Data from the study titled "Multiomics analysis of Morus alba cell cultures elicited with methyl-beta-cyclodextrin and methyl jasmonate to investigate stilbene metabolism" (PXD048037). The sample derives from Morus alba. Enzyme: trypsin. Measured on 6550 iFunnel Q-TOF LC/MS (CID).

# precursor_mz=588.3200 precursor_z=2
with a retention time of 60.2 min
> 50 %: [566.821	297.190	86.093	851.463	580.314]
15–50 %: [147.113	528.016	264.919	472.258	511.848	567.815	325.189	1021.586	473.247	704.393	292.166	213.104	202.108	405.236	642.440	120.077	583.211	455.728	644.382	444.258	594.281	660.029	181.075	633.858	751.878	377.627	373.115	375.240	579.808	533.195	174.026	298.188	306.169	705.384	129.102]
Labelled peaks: {"147.113": "y(1) +K", "375.240": "y(3) +GK(+43.01)", "704.393": "y(6) +SEI", "851.463": "y(7) +F", "1021.586": "y(9) +GL", "325.189": "b(4)", "472.258": "b(5) +F", "129.102": "y(1)-H2O", "579.808": "parent-NH3++"}
Sequence: GPGLFSEIGK(+43.01)K
Confidence in the match: fairly confident
Precursor error: -7.8 ppm
Share of listed intensity explained: 23%
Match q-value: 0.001
Protein match: Mitochondrial outer membrane protein porin 2 (L484_009397, W9RIY9)
Location: 4-14
Measured neutral mass: 1174.625 Da
Order taken from the database: G1-P2, G3-L4, S6-I8, G9-K10